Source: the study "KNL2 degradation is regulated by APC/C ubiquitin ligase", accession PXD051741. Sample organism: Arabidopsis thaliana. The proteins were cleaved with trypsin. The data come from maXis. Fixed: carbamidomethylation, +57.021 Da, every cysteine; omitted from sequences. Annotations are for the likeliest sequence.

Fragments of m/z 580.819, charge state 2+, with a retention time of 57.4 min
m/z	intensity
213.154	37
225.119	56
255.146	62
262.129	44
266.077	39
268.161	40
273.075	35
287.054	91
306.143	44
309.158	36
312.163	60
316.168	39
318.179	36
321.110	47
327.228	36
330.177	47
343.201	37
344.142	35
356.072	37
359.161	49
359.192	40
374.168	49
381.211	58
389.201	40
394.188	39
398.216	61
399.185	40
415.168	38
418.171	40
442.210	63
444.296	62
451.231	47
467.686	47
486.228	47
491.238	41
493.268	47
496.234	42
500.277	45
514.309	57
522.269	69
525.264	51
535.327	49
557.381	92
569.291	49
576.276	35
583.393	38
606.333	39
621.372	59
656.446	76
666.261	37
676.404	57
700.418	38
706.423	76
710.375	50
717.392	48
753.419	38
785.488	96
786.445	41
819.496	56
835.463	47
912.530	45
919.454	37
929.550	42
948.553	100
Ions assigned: {"444.30": "y4", "557.38": "y5 +L", "656.45": "y6 +V", "785.49": "y7 +E", "948.55": "y8 +Y", "514.31": "y9-H2O++"}
Proposed peptides:
1. DPYEVLGVLR, probability 0.99
Formula: C53H85N13O16
Calculated monoisotopic mass: 1159.6237 Da
Explained intensity: 15%
Bond coverage: 5 of 9
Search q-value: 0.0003
Neutral mass: 1159.623 Da